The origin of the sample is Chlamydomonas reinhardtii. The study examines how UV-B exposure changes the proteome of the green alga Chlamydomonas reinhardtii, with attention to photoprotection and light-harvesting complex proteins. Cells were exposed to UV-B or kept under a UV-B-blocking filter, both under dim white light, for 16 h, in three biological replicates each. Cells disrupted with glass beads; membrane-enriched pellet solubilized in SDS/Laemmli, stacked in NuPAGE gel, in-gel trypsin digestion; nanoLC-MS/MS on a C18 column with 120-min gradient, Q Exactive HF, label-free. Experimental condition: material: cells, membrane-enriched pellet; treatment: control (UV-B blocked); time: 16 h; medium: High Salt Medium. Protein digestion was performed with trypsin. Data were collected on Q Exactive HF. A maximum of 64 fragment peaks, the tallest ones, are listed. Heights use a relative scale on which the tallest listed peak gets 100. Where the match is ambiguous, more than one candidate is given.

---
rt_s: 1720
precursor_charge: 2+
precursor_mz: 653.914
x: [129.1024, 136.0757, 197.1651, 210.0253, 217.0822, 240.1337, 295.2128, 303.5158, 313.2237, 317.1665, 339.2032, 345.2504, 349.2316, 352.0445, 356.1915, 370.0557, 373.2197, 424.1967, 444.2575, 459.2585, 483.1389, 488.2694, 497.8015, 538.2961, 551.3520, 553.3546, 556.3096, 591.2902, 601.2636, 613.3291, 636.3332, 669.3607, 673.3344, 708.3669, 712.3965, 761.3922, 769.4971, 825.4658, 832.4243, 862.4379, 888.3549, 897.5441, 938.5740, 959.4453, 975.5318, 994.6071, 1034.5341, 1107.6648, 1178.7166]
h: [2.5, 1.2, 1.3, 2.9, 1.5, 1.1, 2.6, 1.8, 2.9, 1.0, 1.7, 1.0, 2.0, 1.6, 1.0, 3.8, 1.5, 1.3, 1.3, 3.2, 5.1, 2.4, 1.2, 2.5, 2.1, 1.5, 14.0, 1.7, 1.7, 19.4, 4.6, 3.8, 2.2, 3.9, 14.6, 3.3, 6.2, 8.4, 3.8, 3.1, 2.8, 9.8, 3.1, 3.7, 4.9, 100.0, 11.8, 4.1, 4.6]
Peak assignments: 373.2197 = y3 | 444.2575 = y4 | 769.4971 = y7 | 897.5441 = y9 | 994.6071 = y10 | 497.8015 = y10++ | 1178.7166 = y12 | 313.2237 = b3 | 356.1915 = y3-NH3 | 295.2128 = b3-H2O | 339.2032 = internal ALPG | 551.3520 = internal PGALVL
Leading candidate: KALPGALVLAPTR [almost certain, 99%]
Modifications: none
Chemical formula: C60H107N17O15
Bond coverage: 6 of 12
From protein: RNA helicase (CHLRE_10g427700v5, A0A2K3D9L7)
Measured neutral mass: 1305.813 Da